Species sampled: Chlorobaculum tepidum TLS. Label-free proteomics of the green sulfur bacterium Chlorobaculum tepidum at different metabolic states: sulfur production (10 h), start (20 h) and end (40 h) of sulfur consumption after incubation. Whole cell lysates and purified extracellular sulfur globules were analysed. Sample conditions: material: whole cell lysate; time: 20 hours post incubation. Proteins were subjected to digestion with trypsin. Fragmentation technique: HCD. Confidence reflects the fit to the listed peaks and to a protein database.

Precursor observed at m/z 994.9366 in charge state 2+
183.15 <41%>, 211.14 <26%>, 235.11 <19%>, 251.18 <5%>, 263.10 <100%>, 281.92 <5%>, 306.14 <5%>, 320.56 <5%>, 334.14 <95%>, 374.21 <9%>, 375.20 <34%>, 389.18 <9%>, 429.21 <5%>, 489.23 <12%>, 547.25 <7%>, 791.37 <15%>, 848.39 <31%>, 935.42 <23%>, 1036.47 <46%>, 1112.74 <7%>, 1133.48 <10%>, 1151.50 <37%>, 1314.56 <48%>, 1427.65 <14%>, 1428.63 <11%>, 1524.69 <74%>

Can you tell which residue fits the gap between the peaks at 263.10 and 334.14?
Gap of 71.04 observed, consistent with residue mass 71.04 for alanine (A).

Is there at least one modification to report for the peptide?
No modification to report.

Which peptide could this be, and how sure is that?
FDAMPLYDTSGPFGDAER
Reliability: very strong

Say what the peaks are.
183.15: internal PL-28, 211.14: internal PL, 235.11: a2, 263.10: b2, 306.14: a3, 334.14: b3, 374.21: internal PLY, 375.20: y3, 389.18: internal SGPF, 489.23: internal PLYD, 547.25: y5, 791.37: y7, 848.39: y8, 935.42: y9, 1036.47: y10, 1133.48: y11-18, 1151.50: y11, 1314.56: y12, 1427.65: y13, 1524.69: y14

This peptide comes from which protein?
Phosphomethylpyrimidine synthase (thiC, Q8KCH9), residues 50 to 67.